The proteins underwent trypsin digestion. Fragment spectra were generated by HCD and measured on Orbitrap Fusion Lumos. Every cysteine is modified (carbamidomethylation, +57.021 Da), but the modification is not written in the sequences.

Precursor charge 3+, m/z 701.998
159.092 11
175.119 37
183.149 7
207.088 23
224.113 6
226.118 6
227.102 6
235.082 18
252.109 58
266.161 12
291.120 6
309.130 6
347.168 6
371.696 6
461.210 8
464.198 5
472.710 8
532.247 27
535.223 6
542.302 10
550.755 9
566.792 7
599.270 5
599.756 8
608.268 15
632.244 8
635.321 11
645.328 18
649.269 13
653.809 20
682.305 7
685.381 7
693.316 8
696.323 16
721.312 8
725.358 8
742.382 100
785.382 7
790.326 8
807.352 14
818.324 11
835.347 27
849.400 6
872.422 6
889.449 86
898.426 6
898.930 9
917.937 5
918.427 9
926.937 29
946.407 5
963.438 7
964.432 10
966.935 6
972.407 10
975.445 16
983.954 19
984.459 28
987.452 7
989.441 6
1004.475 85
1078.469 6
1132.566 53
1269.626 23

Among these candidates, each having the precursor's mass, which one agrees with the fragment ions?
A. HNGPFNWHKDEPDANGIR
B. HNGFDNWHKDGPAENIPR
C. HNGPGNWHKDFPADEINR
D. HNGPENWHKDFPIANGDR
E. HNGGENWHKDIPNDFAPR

HNGPENWHKDFPIANGDR, listed as D. b and y ions that find a matching peak: 9 for A, 6 for B, 6 for C, 25 for D and 7 for E.

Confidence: 99%
Peak identities: {"y1+": 175.119, "y3+": 347.168, "y4+": 461.210, "y5+": 532.247, "y6+": 645.328, "y7+": 742.382, "y7++": 371.696, "y8+": 889.449, "y9+": 1004.475, "y10+": 1132.566, "y10++": 566.792, "y11+": 1269.626, "y11++": 635.321, "y13++": 785.382, "y15++": 898.426, "y16++": 926.937, "y17++": 983.954, "b2+": 252.109, "b3+": 309.130, "b5+": 535.223, "b6+": 649.269, "b7+": 835.347, "b8+": 972.407, "b9++": 550.755, "b10++": 608.268, "y7-NH3+": 725.358, "y8-NH3+": 872.422, "y9-NH3+": 987.452, "y16-H2O++": 917.937, "y16-NH3++": 918.427, "y17-NH3++": 975.445, "b2-NH3+": 235.082, "b3-H2O+": 291.120, "b6-NH3+": 632.244, "b7-NH3+": 818.324, "b10-NH3++": 599.756, "a2+": 224.113, "a7+": 807.352, "prec-NH3+++": 696.323, "int PE": 227.102, "int HK": 266.161, "imm. W": 159.092, "y15++ 13C": 898.930, "y17++ 13C": 984.459}